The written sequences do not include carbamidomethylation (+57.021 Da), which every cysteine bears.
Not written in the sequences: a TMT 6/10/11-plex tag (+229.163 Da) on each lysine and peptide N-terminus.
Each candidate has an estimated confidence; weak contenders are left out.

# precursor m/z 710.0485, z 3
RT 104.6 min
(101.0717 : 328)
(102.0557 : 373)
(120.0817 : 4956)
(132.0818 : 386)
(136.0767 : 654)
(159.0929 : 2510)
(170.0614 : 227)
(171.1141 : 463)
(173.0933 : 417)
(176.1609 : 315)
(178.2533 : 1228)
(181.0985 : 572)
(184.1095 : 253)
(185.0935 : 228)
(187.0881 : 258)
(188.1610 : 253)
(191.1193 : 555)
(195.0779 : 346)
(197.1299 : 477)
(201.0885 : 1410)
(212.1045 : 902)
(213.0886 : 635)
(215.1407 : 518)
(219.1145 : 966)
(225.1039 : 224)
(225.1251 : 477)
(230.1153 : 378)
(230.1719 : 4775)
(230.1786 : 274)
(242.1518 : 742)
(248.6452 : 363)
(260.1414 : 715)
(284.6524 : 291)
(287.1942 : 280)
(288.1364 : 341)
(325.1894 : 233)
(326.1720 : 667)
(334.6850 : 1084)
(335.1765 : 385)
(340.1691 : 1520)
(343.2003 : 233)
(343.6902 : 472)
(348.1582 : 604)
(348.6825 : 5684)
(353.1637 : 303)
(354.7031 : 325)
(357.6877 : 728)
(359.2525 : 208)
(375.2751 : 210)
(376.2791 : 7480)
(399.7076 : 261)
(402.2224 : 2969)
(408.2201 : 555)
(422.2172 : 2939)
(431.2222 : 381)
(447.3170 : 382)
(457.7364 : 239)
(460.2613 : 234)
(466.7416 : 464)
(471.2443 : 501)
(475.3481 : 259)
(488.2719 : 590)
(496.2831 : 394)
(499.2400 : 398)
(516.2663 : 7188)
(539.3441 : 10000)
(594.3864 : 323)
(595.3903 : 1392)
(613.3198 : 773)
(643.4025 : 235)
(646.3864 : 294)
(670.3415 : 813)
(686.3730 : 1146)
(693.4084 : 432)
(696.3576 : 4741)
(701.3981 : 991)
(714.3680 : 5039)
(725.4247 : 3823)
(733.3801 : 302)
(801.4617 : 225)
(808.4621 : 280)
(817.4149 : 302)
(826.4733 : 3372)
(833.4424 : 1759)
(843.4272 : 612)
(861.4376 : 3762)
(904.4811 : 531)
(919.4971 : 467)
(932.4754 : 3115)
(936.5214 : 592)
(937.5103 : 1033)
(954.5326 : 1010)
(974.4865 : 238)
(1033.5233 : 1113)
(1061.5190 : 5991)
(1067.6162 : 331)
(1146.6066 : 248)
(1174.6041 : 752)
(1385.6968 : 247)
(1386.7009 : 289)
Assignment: GDNPTFAELQTWYK
Confidence: confident
Monoisotopic mass: 2127.1043 Da
Precursor mass error: +9.1 ppm
Explained intensity: 75%
Backbone bonds with an ion: 13 of 13
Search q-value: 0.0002
From protein: Arsenate reductase and related (Dhaf_2269, B8FST9)
Order not shown by the fragments: none
Annotation: 376.2791: y1, 539.3441: y2, 725.4247: y3, 826.4733: y4, 954.5326: y5, 1067.6162: y6, 287.1942: b1, 402.2224: b2, 516.2663: b3, 613.3198: b4, 714.3680: b5, 861.4376: b6, 932.4754: b7, 1061.5190: b8, 1174.6041: b9, 359.2525: y1-NH3, 354.7031: y3-NH3 2+, 808.4621: y4-H2O, 936.5214: y5-H2O, 937.5103: y5-NH3, 499.2400: b3-NH3, 696.3576: b5-H2O, 843.4272: b6-H2O, 1385.6968: b11-H2O, 488.2719: a3, 686.3730: a5, 833.4424: a6, 904.4811: a7, 1033.5233: a8, 1146.6066: a9, 173.0933: internal-AE-CO, 184.1095: internal-NP-CO, 191.1193: internal-FA-CO, 201.0885: internal-AE, 212.1045: internal-NP, 219.1145: internal-FA, 230.1153: internal-QT, 242.1518: internal-LQ, 260.1414: internal-TW-CO, 288.1364: internal-TW, 325.1894: internal-LQT-H2O, 343.2003: internal-LQT, 348.1582: internal-FAE, 101.0717: immonium Q, 102.0557: immonium E, 120.0817: immonium F, 136.0767: immonium Y, 159.0929: immonium W, 230.1719: whole tag, 1386.7009: b11-H2O isotope

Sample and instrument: Species: Desulfitobacterium hafniense DCB-2. Recorded for this sample: strain: DCB-2; material: cells; extract: OFF-Gel peptide fraction; fraction: 01. Protein digestion was performed with trypsin. Instrument: Orbitrap Fusion Lumos; fragmentation: HCD.